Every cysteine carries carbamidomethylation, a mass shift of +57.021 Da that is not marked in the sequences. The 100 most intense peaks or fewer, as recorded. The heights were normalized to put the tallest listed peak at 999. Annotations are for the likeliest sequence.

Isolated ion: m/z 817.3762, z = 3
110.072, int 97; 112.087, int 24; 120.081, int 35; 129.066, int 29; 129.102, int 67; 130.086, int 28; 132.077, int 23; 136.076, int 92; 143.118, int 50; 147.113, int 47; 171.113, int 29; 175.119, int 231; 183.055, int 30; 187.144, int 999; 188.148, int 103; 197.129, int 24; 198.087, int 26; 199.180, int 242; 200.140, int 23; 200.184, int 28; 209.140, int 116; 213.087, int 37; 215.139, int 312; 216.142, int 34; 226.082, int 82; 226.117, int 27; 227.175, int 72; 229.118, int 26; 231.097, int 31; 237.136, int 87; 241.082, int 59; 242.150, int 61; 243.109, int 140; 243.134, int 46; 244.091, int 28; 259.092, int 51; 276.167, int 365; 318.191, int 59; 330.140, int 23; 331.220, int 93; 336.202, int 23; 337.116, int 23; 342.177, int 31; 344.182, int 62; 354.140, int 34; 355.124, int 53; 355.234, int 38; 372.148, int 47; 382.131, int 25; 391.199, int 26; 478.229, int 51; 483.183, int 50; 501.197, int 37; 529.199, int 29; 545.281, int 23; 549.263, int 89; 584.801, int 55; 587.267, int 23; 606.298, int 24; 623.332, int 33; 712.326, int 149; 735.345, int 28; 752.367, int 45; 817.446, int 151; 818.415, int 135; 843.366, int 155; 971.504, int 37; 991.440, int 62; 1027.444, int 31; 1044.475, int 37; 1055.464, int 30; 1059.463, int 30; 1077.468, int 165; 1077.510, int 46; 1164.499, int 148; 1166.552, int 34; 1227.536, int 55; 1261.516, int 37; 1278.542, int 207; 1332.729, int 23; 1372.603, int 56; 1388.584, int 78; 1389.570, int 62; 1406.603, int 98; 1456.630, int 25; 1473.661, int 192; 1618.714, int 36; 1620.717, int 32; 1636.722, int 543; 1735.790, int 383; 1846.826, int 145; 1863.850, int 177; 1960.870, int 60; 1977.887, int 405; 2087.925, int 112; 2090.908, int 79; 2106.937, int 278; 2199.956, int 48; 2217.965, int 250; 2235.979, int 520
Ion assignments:
a2 187.144
y12 1636.722
y17 2235.979
y15 1977.887
y13 1735.790
b2 215.139
y16 2106.937
y17-H2O 2217.965
y1 175.119
y11 1473.661
y14 1863.850
y14-NH3 1846.826
int(NQ) 243.109
a2 iso1 188.148
y2 331.220
imm Y 136.076
int(EN-H2O) 226.082
b3 344.182
y15-NH3 1960.870
int(EE-H2O) 241.082
y10 1372.603
y9-NH3 1227.536
int(EE) 259.092
int(LE) 243.134
y5 752.367
int(EENQ) 501.197
y7 1044.475
y12-H2O 1618.714
b2 iso1 216.142
y4 623.332
int(EE-CO) 231.097
int(NQV) 342.177
y7-NH3 1027.444
y5-NH3 735.345
int(EN) 244.091
int(QVY) 391.199
y11-NH3 1456.630
b2-H2O 197.129
y4-NH3 606.298
imm R-NH3 112.087
b5 587.267
Shortlist:
1) TLEENQVYTQAEYEEYERR: 0.99
Modifications: none; Elemental formula: C105H156N28O40; Monoisotopic mass: 2449.1034 Da; Matched intensity: 59%; Bond coverage: 13 of 18; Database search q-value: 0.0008; Neutral mass: 2449.107 Da; Stretches of unproven order: T1-L2, Q10-E12, Y13-E14, Y16-E17

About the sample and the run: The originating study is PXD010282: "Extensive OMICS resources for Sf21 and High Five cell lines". The study covers Spodoptera frugiperda and Trichoplusia ni. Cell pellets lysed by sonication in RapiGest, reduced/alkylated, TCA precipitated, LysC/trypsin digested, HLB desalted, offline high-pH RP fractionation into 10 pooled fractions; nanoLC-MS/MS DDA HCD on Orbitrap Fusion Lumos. Conditions of this sample: strain: Sf21; material: cells; extract: tryptic peptides, high pH reversed-phase prefractionated; method: MaxQuant Andromeda peak list, HCD FTMS. Peptides were generated by digestion with trypsin. Multiply charged fragments may be listed at their singly charged m/z, since the data were charge-deconvoluted.